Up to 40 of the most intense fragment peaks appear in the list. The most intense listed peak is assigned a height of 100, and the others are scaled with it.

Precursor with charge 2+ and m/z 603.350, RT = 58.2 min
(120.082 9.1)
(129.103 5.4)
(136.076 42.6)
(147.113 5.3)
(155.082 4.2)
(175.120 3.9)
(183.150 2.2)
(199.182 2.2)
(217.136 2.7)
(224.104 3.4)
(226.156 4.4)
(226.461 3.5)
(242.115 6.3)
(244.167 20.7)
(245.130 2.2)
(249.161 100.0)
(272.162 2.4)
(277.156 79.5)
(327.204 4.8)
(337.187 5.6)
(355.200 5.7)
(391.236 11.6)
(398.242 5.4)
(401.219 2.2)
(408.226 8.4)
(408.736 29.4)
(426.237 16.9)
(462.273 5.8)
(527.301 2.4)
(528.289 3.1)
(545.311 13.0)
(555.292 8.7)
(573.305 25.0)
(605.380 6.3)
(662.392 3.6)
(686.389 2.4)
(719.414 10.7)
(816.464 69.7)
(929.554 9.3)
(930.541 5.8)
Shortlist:
1. IYIPGSLAFPK, low
2. LYIPGSLAFPK, low
Marked peaks, taking the likeliest candidate:
imm(F): 120.082
y1-H2O+: 129.103
imm(Y): 136.076
y1+: 147.113
int PG: 155.082
int FP-CO: 217.136
int PGS-H2O: 224.104
y2-H2O+: 226.156
int PGS: 242.115
y2+: 244.167
int FP: 245.130
a2+: 249.161
int SLA: 272.162
b2+: 277.156
int IPGS: 355.200
y3+: 391.236
y8++: 408.736
int PGSLA: 426.237
y4+: 462.273
int PGSLAF: 573.305
y6+: 662.392
y7+: 719.414
y8+: 816.464
y9+: 929.554

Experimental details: Cleaved with trypsin. Fragmentation technique: HCD.